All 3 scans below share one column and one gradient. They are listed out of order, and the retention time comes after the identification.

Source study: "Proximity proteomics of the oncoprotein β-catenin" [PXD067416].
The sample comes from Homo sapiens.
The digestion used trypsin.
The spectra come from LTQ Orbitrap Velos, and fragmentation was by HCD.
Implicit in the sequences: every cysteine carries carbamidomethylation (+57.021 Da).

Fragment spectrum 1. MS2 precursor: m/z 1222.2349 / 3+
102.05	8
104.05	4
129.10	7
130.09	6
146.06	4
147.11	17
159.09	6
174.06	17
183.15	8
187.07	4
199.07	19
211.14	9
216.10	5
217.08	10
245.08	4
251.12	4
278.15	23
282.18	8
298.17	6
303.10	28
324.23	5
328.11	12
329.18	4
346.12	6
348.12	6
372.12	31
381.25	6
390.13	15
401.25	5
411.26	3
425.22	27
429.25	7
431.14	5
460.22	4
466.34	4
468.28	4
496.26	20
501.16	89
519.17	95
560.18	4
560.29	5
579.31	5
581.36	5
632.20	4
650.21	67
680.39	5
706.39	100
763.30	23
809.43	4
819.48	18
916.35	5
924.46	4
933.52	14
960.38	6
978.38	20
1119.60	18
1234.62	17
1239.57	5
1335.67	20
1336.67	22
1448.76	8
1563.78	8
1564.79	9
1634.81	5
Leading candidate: (ac)-MESEMLQSPLLGLGEEDEADLTDWNLPLAFMK
Assignment confidence: confident
Lower-ranked matches: nothing close
Identified fragments:
102.05	8	imm(E)
104.05	4	imm(M)
129.10	7	y(1)-H2O
130.09	6	y(1)-NH3
146.06	4	a(1)
147.11	17	y(1)
159.09	6	imm(W)
174.06	17	b(1)
183.15	8	internal PL-CO
187.07	4	internal GE
199.07	19	internal ES-H2O
211.14	9	internal PL
216.10	5	internal QS
217.08	10	internal ES
245.08	4	internal ED
251.12	4	?
278.15	23	y(2)
282.18	8	internal PLA
298.17	6	internal SPL
303.10	28	b(2)
324.23	5	internal PLL
328.11	12	internal ESE-H2O
329.18	4	internal LQS
346.12	6	internal ESE
348.12	6	internal SEM
372.12	31	b(3)-H2O
381.25	6	internal PLLG
390.13	15	b(3)
401.25	5	?
411.26	3	internal SPLL
425.22	27	y(3)
429.25	7	internal PLAF
431.14	5	internal GEED
460.22	4	internal MLQS
466.34	4	?
468.28	4	?
496.26	20	y(4)
501.16	89	b(4)-H2O
519.17	95	b(4)
560.18	4	?
560.29	5	internal PLAFM
579.31	5	?
581.36	5	?
632.20	4	b(5)-H2O
650.21	67	b(5)
680.39	5	?
706.39	100	y(6)
763.30	23	b(6)
809.43	4	?
819.48	18	y(7)
916.35	5	?
924.46	4	?
933.52	14	y(8)
960.38	6	b(8)-H2O
978.38	20	b(8)
1119.60	18	y(9)
1234.62	17	y(10)
1239.57	5	?
1335.67	20	y(11)
1336.67	22	y(11) isotope
1448.76	8	y(12)
1563.78	8	y(13)
1564.79	9	y(13) isotope
1634.81	5	y(14)
Elution time: 89.0 minutes

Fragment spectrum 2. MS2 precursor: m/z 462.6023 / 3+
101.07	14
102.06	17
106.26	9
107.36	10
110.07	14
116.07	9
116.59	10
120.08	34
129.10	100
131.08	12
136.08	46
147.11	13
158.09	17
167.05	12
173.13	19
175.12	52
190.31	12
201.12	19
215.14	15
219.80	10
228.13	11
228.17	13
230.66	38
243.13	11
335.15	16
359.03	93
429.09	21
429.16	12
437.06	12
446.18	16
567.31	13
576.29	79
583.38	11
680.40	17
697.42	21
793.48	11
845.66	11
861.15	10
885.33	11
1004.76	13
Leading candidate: VKELINLIQCR
Assignment confidence: confident
Lower-ranked matches: nothing close
Identified fragments:
101.07	14	imm(Q)
102.06	17	imm(E)
106.26	9	?
107.36	10	?
110.07	14	?
116.07	9	?
116.59	10	?
120.08	34	?
129.10	100	?
131.08	12	?
136.08	46	?
147.11	13	?
158.09	17	y(1)-NH3
167.05	12	?
173.13	19	?
175.12	52	y(1)
190.31	12	?
201.12	19	?
215.14	15	?
219.80	10	?
228.13	11	?
228.17	13	b(2)
230.66	38	?
243.13	11	?
335.15	16	y(2)
359.03	93	?
429.09	21	?
429.16	12	?
437.06	12	?
446.18	16	y(3)-NH3
567.31	13	?
576.29	79	y(4)
583.38	11	b(5)
680.40	17	b(6)-NH3
697.42	21	b(6)
793.48	11	b(7)-NH3
845.66	11	?
861.15	10	?
885.33	11	?
1004.76	13	?
Elution time: 66.5 minutes

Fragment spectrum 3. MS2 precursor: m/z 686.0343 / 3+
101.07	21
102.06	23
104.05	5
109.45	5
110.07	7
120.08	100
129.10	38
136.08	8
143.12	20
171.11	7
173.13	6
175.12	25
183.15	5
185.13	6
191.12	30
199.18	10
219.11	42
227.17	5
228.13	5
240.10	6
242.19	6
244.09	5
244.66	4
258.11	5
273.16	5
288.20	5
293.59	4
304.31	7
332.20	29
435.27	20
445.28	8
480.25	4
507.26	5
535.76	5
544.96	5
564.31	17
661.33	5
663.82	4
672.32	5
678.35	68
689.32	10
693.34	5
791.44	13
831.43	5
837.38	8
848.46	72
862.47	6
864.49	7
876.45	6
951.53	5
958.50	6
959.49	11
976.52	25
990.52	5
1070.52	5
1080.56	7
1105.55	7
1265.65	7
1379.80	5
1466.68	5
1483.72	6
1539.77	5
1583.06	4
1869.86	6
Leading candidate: FALLKGSFSEQGINEFLR
Assignment confidence: confident
Lower-ranked matches: nothing close
Identified fragments:
101.07	21	imm(Q)
102.06	23	imm(E)
104.05	5	?
109.45	5	?
110.07	7	?
120.08	100	imm(F)
129.10	38	?
136.08	8	?
143.12	20	internal GI-CO
171.11	7	internal GI
173.13	6	?
175.12	25	y(1)
183.15	5	?
185.13	6	internal AL
191.12	30	a(2)
199.18	10	internal LL-CO
219.11	42	b(2)
227.17	5	internal LL
228.13	5	internal IN
240.10	6	internal EQ-H2O
242.19	6	internal LK
244.09	5	internal NE
244.66	4	?
258.11	5	internal EQ
273.16	5	internal KGS
288.20	5	y(2)
293.59	4	?
304.31	7	?
332.20	29	b(3)
435.27	20	y(3)
445.28	8	b(4)
480.25	4	y(8)-NH3++
507.26	5	?
535.76	5	?
544.96	5	?
564.31	17	y(4)
661.33	5	y(5)-NH3
663.82	4	?
672.32	5	?
678.35	68	y(5)
689.32	10	?
693.34	5	?
791.44	13	y(6)
831.43	5	y(7)-NH3
837.38	8	?
848.46	72	y(7)
862.47	6	?
864.49	7	b(8)
876.45	6	?
951.53	5	b(9)
958.50	6	y(8)-H2O
959.49	11	y(8)-NH3
976.52	25	y(8)
990.52	5	?
1070.52	5	?
1080.56	7	b(10)
1105.55	7	y(9)
1265.65	7	b(12)
1379.80	5	?
1466.68	5	y(13)-NH3
1483.72	6	y(13)
1539.77	5	?
1583.06	4	?
1869.86	6	?
Elution time: 82.9 minutes